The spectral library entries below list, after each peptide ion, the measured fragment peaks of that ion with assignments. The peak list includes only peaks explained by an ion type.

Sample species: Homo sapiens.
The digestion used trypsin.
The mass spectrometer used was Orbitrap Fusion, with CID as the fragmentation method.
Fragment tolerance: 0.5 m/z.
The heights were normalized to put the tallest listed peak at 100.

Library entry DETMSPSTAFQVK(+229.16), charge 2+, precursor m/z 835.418
• 1106.59; 100% "y8"
• 1193.59; 40% "y9"
• 750.43; 33% "y4"
• 826.43; 32% "parent-H2O++"
• 553.85; 29% "y8++"
• 564.23; 29% "b5"
• 376.26; 29% "y1"
• 1294.51; 25% "b12"
• 603.34; 23% "y3"
• 475.23; 21% "y2"
• 546.12; 20% "b5-H2O"
• 821.47; 19% "y5"
• 597.31; 18% "y9++"
• 922.52; 16% "y6"
• 1049.43; 13% "b10-H2O"
• 902.22; 13% "b9-H2O"
• 1276.54; 13% "b12-H2O"
• 459.09; 12% "b4-H2O"
• 346.03; 12% "b3"
• 920.47; 11% "b9"
• 1067.50; 11% "b10"
Match probability: 0.99

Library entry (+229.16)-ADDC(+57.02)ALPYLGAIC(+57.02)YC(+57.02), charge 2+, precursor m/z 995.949
• 1116.49; 100% "y9"
• 875.38; 88% "b6"
• 1489.68; 50% "b12"
• 1248.55; 48% "b9"
• 743.20; 22% "y6"
• 502.10; 21% "y3"
• 1135.43; 20% "b8"
• 856.37; 19% "y7"
• 1649.74; 17% "b13"
• 1376.66; 16% "b11"
• 876.31; 14% "b6 M+1"
• 745.27; 14% "b5-NH3"
• 1117.63; 14% "y9 M+1"
• 762.22; 13% "b5"
• 1229.67; 11% "y10"
• 1305.55; 10% "b10"
• 1490.58; 10% "b12 M+1"
• 342.02; 10% "y2"
• 686.21; 10% "y5"
• 1136.60; 9% "b8 M+1"
Match probability: 0.99

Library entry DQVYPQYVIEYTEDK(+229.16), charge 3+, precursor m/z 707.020
• 491.26; 100% "y2"
• 807.39; 80% "y11++"
• 563.83; 72% "y7++"
• 376.16; 63% "y1"
• 506.24; 60% "b4"
• 814.67; 54% "b13++"
• 993.40; 50% "b8"
• 750.37; 49% "b12++"
• 620.22; 48% "y3"
• 699.90; 46% "b11++"
• 618.30; 42% "b10++"
• 342.99; 40% "b3"
• 721.30; 38% "y4"
• 884.41; 36% "y5"
Match probability: 0.99